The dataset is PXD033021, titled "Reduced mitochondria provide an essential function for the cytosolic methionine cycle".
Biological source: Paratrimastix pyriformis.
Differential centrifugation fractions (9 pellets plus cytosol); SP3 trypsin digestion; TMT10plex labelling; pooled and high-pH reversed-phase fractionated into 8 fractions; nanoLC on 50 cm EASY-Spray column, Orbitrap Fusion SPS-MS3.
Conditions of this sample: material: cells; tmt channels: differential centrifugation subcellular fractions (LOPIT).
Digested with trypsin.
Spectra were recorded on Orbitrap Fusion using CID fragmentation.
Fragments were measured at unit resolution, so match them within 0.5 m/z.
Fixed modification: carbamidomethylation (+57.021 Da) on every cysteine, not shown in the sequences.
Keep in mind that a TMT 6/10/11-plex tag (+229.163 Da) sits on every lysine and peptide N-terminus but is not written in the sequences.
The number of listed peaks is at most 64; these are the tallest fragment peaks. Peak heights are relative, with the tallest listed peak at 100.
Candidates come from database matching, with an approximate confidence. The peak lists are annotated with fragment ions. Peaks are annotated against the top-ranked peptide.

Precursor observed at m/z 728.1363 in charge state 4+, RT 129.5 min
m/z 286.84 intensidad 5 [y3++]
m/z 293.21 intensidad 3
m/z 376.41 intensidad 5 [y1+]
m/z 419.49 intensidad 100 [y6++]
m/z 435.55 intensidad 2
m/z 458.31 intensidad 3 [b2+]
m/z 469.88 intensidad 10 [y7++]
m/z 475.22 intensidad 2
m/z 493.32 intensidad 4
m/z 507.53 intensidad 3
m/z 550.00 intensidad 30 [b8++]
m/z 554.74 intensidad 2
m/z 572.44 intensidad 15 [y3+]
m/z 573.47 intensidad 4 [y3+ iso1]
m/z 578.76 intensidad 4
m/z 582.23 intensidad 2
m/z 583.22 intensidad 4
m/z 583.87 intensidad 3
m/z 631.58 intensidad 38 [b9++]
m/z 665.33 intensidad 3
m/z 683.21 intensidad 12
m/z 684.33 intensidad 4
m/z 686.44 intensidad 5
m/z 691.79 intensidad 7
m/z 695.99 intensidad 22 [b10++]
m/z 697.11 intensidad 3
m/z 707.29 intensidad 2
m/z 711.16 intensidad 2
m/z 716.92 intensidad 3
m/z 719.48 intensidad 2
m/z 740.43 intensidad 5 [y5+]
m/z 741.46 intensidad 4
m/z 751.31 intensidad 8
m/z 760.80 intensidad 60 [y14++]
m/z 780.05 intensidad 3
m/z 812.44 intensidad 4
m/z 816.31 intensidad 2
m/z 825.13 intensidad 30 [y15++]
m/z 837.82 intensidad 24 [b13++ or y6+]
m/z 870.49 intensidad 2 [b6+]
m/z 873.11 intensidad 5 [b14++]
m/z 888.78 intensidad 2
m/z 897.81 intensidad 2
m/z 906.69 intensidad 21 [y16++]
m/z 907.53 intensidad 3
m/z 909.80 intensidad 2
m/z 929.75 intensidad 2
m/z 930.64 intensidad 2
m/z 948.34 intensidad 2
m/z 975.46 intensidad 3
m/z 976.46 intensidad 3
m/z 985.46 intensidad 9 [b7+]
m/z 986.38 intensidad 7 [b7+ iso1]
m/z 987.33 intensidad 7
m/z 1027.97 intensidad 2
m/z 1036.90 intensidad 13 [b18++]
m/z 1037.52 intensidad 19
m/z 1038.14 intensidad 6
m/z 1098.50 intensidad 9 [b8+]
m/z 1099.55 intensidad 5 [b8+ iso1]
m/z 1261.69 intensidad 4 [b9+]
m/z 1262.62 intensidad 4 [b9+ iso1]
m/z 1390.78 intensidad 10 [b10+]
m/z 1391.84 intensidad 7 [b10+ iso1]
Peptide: VEPDAEDLYEPDAAGGLTPPAPVK, 99%
Modified residues: only the fixed ones
Elemental formula: C125[13C]8H207N27[15N]2O43
Theoretical neutral mass: 2908.5112 Da
Matched intensity: 75%
Backbone bonds with an ion: 12 of 23
Source protein: Cation-chloride cotransporter (PAPYR_11835, A0ABQ8U6Q1)
Residues: 405-428
Neutral mass: 2908.516 Da
Stretches of unproven order: V1-E2, P3-E6, P11-A14, G15-L17, P20-A21, P22-V23